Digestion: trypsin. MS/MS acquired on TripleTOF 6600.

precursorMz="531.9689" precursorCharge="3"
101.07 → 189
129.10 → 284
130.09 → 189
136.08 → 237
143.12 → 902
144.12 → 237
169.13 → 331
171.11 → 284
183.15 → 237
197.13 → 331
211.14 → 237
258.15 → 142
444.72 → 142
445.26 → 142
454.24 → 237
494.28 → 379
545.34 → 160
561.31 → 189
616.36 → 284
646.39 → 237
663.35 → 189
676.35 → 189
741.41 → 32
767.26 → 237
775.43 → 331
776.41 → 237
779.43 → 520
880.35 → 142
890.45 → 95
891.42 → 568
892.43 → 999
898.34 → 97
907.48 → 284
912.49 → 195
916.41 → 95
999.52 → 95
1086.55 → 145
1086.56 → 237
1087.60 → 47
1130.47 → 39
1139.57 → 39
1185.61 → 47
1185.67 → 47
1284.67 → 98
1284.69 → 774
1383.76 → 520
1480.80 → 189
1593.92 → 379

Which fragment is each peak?
183.15 = a2+; 211.14 = b2+; 494.28 = y14+++; 545.34 = y5+; 646.39 = y6+; 775.43 = y7+; 912.49 = y8+; 999.52 = y9+; 1086.55 = y10+; 1185.61 = y11+; 1284.69 = y12+; 1383.76 = y13+; 1480.80 = y14+

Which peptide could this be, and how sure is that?
#1 LPVVVSSHETSLVAR - 0.99